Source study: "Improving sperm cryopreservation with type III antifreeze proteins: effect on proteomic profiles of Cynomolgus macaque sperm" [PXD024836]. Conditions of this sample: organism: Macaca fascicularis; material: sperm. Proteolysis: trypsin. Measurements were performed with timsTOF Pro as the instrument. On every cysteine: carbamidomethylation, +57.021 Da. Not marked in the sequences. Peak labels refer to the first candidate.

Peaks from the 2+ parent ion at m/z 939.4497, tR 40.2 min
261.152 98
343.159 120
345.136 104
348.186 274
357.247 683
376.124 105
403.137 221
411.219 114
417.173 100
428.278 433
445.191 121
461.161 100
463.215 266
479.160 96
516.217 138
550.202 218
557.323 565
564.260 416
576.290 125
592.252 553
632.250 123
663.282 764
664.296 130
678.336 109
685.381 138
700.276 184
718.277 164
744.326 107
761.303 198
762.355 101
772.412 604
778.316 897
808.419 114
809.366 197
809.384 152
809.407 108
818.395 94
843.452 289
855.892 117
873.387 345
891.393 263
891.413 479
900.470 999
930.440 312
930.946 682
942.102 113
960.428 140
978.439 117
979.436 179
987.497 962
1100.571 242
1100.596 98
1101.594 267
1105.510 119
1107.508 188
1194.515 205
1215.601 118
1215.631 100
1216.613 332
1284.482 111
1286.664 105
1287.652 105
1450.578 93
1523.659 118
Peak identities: 261.152 (b2); 345.136 (internal SQE); 348.186 (b3); 357.247 (y3); 411.219 (internal EAPL); 428.278 (y4); 463.215 (b4); 557.323 (y5); 564.260 (a5); 592.252 (b5); 663.282 (b6); 685.381 (y6); 772.412 (y7); 778.316 (b7); 809.384 (y16 2+); 843.452 (y8); 873.387 (b8-H2O); 891.413 (b8); 900.470 (y9); 930.440 (p-H2O 2+); 930.946 (p-NH3 2+); 960.428 (b9-H2O); 978.439 (b9); 987.497 (y10); 1100.596 (y11); 1215.631 (y12); 1286.664 (y13)
Suggested sequence: IFSDEADLSGASQEAPLK
Confidence in the match: 99%
Monoisotopic mass: 1876.9054 Da; Error: -11.0 ppm; Explained intensity: 66%; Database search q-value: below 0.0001; Residues whose order the peaks leave open: I1-F2, P16-K18